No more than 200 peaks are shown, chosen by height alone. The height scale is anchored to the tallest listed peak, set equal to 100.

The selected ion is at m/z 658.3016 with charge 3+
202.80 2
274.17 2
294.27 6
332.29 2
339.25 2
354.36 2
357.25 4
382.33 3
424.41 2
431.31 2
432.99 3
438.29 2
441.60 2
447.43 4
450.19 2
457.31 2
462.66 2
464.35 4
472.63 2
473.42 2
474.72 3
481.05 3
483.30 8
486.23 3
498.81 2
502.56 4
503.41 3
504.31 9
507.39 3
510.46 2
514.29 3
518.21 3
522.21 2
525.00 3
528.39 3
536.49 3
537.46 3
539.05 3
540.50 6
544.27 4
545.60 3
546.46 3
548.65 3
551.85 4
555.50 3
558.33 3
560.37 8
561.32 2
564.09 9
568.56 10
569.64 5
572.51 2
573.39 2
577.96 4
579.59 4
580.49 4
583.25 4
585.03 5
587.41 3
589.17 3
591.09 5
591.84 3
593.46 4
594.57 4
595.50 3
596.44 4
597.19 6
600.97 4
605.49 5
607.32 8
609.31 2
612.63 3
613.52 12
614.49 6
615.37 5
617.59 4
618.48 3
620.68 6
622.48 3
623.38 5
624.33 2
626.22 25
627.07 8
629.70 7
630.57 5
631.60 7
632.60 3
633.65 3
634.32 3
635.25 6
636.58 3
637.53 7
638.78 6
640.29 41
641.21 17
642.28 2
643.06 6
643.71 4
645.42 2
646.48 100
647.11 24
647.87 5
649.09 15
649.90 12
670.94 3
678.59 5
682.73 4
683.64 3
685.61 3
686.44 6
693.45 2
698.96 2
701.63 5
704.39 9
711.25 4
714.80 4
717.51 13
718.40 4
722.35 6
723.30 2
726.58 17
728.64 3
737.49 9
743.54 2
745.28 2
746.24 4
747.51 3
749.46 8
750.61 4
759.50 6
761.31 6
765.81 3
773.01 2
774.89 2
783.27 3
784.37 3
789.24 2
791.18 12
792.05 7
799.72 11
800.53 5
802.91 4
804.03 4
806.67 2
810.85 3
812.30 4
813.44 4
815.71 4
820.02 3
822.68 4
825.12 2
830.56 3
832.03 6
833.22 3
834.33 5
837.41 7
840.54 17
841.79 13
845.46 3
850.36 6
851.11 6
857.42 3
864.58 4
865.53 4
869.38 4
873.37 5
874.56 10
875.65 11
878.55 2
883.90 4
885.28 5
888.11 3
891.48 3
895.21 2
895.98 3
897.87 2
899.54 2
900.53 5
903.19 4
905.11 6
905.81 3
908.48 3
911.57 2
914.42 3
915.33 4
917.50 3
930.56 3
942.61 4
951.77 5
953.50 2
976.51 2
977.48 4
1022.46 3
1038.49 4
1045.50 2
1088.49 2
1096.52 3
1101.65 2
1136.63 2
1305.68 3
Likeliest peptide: DGTTFSLDGNTDNNNLFK 0.99
Mods: none; Intensity explained: 17%; Backbone bonds with an ion: 8 of 17; Neutral mass: 1971.883 Da; Residues whose order the peaks leave open: D1-T3, G9-D12, N13-L16, F17-K18
Peaks accounted for: 274.17 (b3), 294.27 (y2), 504.31 (y4-NH3 or b5-H2O), 522.21 (b5), 568.56 (y10(2+)), 609.31 (b6), 626.22 (y11(2+)), 704.39 (b7-H2O), 717.51 (y13-H2O(2+)), 722.35 (b7), 723.30 (b7 13C), 726.58 (y13(2+)), 749.46 (y6), 750.61 (y6 13C), 791.18 (y14-H2O(2+) or y14-NH3(2+)), 799.72 (y14(2+)), 837.41 (b8), 840.54 (b16(2+)), 841.79 (y15-H2O(2+) or y15-NH3(2+)), 1136.63 (y10)

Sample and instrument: Species listed for the study: Bathymodiolus thermophilus and Bathymodiolus azoricus. Sample details: material: gill tissue. The digesting enzyme was trypsin. Expect fragment mass errors of up to 0.5 m/z.